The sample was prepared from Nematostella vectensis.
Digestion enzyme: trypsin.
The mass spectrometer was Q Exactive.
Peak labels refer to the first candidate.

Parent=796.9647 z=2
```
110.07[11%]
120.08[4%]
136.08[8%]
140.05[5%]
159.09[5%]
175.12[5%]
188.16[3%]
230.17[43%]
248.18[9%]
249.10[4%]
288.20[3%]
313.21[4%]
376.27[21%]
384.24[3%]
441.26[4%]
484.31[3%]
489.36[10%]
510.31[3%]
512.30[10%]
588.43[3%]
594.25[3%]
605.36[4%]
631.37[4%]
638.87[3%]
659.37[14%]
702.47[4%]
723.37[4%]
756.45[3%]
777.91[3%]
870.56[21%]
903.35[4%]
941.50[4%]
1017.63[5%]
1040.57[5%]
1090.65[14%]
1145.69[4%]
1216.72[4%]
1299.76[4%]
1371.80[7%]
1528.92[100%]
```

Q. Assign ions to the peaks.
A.
376.27	y1
489.36	y2
588.43	y3
702.47	y4
870.56	y6
1017.63	y7
1145.69	y9
1216.72	y10
723.37	b5
384.24	b2-CH4SO
441.26	b3-CH4SO
512.30	b4-CH4SO
659.37	b5-CH4SO
941.50	b8-CH4SO
1040.57	b9-CH4SO
120.08	immonium F
230.17	intact tag

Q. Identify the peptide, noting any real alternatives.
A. {"[+229.1629]-M[+15.9949]AGAFPANVLK[+229.1629]": "high, 99%"}